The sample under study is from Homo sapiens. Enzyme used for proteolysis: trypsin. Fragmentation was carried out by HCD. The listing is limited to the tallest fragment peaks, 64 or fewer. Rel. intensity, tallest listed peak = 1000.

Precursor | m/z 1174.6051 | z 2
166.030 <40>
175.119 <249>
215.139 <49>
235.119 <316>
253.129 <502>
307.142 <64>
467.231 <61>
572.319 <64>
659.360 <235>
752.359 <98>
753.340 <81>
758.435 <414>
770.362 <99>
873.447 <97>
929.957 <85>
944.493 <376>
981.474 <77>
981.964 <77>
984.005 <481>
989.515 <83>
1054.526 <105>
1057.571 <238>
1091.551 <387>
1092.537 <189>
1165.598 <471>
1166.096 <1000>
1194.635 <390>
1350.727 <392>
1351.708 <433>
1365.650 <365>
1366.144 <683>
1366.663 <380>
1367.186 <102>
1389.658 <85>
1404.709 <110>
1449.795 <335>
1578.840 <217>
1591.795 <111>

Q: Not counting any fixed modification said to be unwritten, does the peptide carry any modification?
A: Negative.

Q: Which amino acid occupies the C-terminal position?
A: Arginine [R].

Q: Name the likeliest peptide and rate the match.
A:
1. ELENGNLEVGVHIADVSHFIR	99%

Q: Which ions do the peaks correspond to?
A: 175.12 y1, 215.14 a2, 659.36 y5, 752.36 b7-H2O, 753.34 b7-NH3, 758.44 y6, 770.36 b7, 873.45 y7, 944.49 y8, 1057.57 y9, 1165.60 p-H2O++, 1166.10 p-NH3++, 1194.64 y10, 1350.73 y12, 1404.71 b13, 1449.80 y13, 1578.84 y14

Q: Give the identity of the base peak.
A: m/z 1166.096 is identified as p-NH3++, representing the whole peptide after loss of ammonia.

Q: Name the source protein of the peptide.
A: Exosome complex exonuclease RRP44 (DIS3, Q9Y2L1), residues 494 to 514.

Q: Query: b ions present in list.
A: b7 and b13.

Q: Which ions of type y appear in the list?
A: y1, y5, y6, y7, y8, y9, y10, y12, y13 and y14.